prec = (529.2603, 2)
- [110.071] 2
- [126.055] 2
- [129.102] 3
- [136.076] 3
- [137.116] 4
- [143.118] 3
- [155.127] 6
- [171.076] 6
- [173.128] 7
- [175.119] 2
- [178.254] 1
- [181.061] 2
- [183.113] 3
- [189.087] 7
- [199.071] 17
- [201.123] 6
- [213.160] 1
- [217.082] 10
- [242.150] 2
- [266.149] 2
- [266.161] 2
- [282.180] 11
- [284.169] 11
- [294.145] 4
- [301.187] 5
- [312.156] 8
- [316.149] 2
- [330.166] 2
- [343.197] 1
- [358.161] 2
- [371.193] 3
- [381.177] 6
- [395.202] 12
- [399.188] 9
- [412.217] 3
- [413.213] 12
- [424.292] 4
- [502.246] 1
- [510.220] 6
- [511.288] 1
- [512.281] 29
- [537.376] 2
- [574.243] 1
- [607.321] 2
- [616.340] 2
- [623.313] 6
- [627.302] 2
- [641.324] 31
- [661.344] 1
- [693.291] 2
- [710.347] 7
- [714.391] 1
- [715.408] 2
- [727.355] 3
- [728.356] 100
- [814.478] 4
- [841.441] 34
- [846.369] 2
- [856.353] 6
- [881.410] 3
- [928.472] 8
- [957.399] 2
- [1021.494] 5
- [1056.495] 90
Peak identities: 155.127 y1 +K[Label:13C(6)15N(2)], 284.169 y2 +E, 413.213 y3 +E, 512.281 y4 +V, 641.324 y5 +E, 728.356 y6 +S, 841.441 y7 +L, 928.472 y8 +S, 217.082 b2 +ES, 330.166 b3 +L, 137.116 y1-H2O, 266.161 y2-H2O, 395.202 y3-H2O, 623.313 y5-H2O, 710.347 y6-H2O, 412.217 y7-H2O²⁺, 199.071 b2-H2O, 312.156 b3-H2O, 399.188 b4-H2O, 627.302 b6-H2O, 189.087 a2, 173.128 internal SL-CO, 183.113 internal SL-H2O, 201.123 internal SL, 316.149 internal SEV, 358.161 internal EVE
Suggested sequence: ESLSEVEEK[Label:13C(6)15N(2)] - firm
Modifications: a heavy SILAC label on K9 | Explained intensity: 63% | Source protein: Leucine-rich repeat flightless-interacting protein 2 (LRRFIP2, Q9Y608) | Residues: 370-378 | Stretches of unproven order: none

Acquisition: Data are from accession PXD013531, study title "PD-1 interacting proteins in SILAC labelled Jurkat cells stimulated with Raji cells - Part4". The sample comes from Homo sapiens. Sample conditions: strain: Jurkat T cells with heavy-labelled Raji B cells; material: PD-1-OST affinity-purified complexes from cell lysate; extract: Strep-Tactin affinity purification. Enzyme: trypsin. The instrument was Orbitrap Fusion Lumos. Fragments with a clear isotope pattern were recalculated as singly charged ions.